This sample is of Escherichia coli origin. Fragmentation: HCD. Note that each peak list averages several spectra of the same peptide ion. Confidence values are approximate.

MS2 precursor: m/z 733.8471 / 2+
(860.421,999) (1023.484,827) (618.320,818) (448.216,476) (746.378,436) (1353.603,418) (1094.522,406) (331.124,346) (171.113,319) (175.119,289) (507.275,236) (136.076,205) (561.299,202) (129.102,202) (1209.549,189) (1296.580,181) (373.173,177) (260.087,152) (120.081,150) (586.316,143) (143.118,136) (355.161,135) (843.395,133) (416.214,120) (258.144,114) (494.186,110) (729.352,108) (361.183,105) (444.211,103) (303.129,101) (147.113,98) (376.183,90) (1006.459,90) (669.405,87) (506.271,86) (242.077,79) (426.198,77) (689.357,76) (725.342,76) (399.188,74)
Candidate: IGSDAYNQGLSE(cam)R
Assignment confidence: 0.99
Explained intensity: 83% | Backbone bonds with an ion: 12 of 12 | Residues the ladder does not order: none
Ion assignments: Imm-Y (136.076), a2 (143.118), b2 (171.113), y1 (175.119), int(GSD-18) (242.077), b3 (258.144), int(GSD) (260.087), int(GSDA) (331.124), b4-18 (355.161), y2 (361.183), b4 (373.173), a5 (416.214), b5-18 (426.198), b5 (444.211), y3 (448.216), y4 (561.299), y5 (618.320), y6-17 (729.352), y6 (746.378), y7-17 (843.395), y7 (860.421), y8-17 (1006.459), y8 (1023.484), y9 (1094.522), y10 (1209.549), y11 (1296.580), y12 (1353.603)